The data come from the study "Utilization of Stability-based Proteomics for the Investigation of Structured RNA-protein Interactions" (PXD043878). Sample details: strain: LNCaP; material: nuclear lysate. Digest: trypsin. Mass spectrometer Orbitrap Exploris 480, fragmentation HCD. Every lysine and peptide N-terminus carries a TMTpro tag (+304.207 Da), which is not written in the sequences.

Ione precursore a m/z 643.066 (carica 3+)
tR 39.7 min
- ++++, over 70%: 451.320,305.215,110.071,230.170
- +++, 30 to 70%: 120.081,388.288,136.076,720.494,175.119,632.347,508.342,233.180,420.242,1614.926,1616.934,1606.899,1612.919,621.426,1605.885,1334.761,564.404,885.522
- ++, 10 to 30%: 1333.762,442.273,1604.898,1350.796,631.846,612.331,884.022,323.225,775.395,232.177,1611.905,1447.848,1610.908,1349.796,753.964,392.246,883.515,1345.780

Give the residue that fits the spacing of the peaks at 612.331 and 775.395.
The observed gap, 163.064, agrees with the residue mass of tyrosine (Y), 163.063.

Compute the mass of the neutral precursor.
1926.176 Da, found by subtracting 1.00728 from the m/z and multiplying the difference by 3.

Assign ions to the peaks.
451.320 -> y1, 305.215 -> cleaved tag, 136.076 -> Y immonium, 720.494 -> y4, 508.342 -> y2, 621.426 -> y3, 612.331 -> b3, 775.395 -> b4, 392.246 -> b1

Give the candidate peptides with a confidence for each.
SGYYKVLGK
Certainty: 99%

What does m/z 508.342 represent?
At m/z 508.342: y2, corresponding to the last 2 residues (GK), charge 1+.